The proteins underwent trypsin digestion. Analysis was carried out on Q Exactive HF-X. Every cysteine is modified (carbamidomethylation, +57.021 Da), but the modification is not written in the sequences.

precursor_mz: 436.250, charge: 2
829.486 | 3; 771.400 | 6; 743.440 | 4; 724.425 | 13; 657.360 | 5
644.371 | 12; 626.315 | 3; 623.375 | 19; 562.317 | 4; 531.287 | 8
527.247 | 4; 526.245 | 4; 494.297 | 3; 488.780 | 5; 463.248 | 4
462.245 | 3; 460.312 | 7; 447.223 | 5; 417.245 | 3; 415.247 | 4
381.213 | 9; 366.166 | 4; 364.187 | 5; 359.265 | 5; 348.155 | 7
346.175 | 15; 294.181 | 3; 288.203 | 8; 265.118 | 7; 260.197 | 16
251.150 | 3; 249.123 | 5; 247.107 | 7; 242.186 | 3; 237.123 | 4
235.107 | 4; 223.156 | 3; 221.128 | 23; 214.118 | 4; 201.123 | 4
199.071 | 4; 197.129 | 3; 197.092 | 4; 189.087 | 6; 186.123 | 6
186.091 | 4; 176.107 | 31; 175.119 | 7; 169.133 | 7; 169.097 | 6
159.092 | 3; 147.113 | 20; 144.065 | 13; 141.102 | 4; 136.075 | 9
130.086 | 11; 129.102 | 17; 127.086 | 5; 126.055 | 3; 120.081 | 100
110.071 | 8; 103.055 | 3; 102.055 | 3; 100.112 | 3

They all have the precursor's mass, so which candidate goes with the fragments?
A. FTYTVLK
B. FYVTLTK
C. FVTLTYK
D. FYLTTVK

Candidate A. How many b and y ions match? 7 for A, 2 for B, 3 for C and 3 for D.

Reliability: 99%
Matched peaks: 147.113 is y1; 260.197 is y2; 359.265 is y3; 460.312 is y4; 623.375 is y5; 724.425 is y6; 249.123 is b2; 129.102 is y1-H2O; 130.086 is y1-NH3; 242.186 is y2-H2O; 221.128 is a2; 201.123 is int. TV; 237.123 is int. TY-CO; 247.107 is int. TY-H2O; 265.118 is int. TY; 346.175 is int. YTV-H2O; 348.155 is int. TYT-H2O; 364.187 is int. YTV; 366.166 is int. TYT; 120.081 is imm(F); 136.075 is imm(Y)